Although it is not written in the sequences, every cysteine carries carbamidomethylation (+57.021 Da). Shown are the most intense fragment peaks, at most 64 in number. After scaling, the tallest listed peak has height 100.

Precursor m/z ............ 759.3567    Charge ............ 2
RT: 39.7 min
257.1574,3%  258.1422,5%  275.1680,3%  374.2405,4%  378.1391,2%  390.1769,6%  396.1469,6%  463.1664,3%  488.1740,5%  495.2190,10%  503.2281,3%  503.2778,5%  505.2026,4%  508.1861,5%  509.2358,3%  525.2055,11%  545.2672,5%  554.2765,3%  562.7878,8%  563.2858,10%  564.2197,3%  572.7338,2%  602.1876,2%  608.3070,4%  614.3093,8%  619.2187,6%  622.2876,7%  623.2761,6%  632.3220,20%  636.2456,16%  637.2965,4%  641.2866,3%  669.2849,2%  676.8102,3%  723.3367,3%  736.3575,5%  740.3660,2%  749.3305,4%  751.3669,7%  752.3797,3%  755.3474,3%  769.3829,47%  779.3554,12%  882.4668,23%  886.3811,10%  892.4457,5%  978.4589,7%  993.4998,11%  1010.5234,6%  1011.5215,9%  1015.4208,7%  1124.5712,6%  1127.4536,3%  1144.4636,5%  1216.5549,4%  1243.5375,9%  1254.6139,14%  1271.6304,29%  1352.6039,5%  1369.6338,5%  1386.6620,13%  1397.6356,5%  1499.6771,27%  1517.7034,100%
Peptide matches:
* MDFNQIHEEVQK - very strong, 99%
Modifications: none | Elemental formula: C65H100N18O22S | Calculated mass: 1516.6980 Da | Mass error: +0.5 ppm | Measured neutral mass: 1516.699 Da | Order not fixed by the main ion series: Q11-K12
Ion assignments:
257.1574,3%(?)  258.1422,5%(y(2)-NH3)  275.1680,3%(y(2))  374.2405,4%(y(3))  378.1391,2%(int(HEE-H2O))  390.1769,6%(int(FNQ))  396.1469,6%(int(HEE))  463.1664,3%(?)  488.1740,5%(?)  495.2190,10%(int(HEEV))  503.2281,3%(?)  503.2778,5%(y(4))  505.2026,4%(int(DFNQ))  508.1861,5%(b(4))  509.2358,3%(int(IHEE))  525.2055,11%(?)  545.2672,5%(?)  554.2765,3%(y(9)-NH3++)  562.7878,8%(y(9)++)  563.2858,10%(y(9)++ isotope)  564.2197,3%(b(9)-NH3++)  572.7338,2%(b(9)++)  602.1876,2%(?)  608.3070,4%(?)  614.3093,8%(y(5)-H2O)  619.2187,6%(b(5)-NH3)  622.2876,7%(?)  623.2761,6%(?)  632.3220,20%(y(5))  636.2456,16%(b(5))  637.2965,4%(?)  641.2866,3%(?)  669.2849,2%(?)  676.8102,3%(?)  723.3367,3%(?)  736.3575,5%(?)  740.3660,2%(?)  749.3305,4%(b(6))  751.3669,7%(y(6)-H2O)  752.3797,3%(?)  755.3474,3%(?)  769.3829,47%(y(6))  779.3554,12%(?)  882.4668,23%(y(7))  886.3811,10%(b(7))  892.4457,5%(?)  978.4589,7%(?)  993.4998,11%(y(8)-NH3)  1010.5234,6%(y(8))  1011.5215,9%(?)  1015.4208,7%(b(8))  1124.5712,6%(y(9))  1127.4536,3%(b(9)-NH3)  1144.4636,5%(b(9))  1216.5549,4%(?)  1243.5375,9%(b(10))  1254.6139,14%(y(10)-NH3)  1271.6304,29%(y(10))  1352.6039,5%(?)  1369.6338,5%(y(11)-NH3)  1386.6620,13%(y(11))  1397.6356,5%(?)  1499.6771,27%(?)  1517.7034,100%(p)

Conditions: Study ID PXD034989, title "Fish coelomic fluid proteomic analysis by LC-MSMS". The enzyme used for digestion was trypsin. The measurements were made on timsTOF Pro.